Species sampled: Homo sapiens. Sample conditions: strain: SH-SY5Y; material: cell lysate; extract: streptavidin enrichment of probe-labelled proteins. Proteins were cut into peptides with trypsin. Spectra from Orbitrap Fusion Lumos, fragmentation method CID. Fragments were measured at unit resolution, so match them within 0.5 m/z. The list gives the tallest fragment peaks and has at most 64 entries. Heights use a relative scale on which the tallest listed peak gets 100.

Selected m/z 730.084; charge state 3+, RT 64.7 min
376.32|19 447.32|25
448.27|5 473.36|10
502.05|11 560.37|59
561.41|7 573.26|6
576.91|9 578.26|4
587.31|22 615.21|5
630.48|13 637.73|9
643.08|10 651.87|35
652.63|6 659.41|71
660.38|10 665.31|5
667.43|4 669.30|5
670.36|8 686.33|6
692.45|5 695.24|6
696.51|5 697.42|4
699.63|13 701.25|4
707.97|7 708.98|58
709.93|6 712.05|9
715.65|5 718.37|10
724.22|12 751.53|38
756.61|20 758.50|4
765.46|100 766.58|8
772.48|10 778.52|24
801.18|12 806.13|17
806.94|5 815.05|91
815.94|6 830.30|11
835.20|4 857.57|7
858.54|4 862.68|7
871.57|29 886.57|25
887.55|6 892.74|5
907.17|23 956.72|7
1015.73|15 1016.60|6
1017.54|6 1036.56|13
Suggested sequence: LGETYK[TMT6plex]DHENIVIAK[TMT6plex] (confident, 99%)
PTMs: a TMT 6/10/11-plex tag on K6 and a TMT 6/10/11-plex tag on K15
Chemical formula: C93[13C]8H164N22[15N]2O29
Monoisotopic mass: 2187.2305 Da
Share of listed intensity explained: 70%
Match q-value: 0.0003
From protein: Protein disulfide-isomerase (P4HB, P07237)
Organism: Homo sapiens
Measured neutral mass: 2187.230 Da
Assigned peaks:
b11²⁺	765.46
b12²⁺	815.05
y4	659.41
y3	560.37
b10²⁺	708.98
b9²⁺	651.87
b13²⁺	871.57
y6	886.57
y2	447.32
b14²⁺	907.17
b8²⁺	587.31
b11-H2O²⁺	756.61
y1	376.32
b12-H2O²⁺	806.13
y7	1015.73
b7	1036.56
y12³⁺	630.48
precursor-H2O³⁺	724.22
y4 iso1	660.38
y5	772.48
b9-H2O²⁺	643.08
y8²⁺	576.91
y3 iso1	561.41
y6 iso1	887.55
y7 iso1	1016.60
y2 iso1	448.27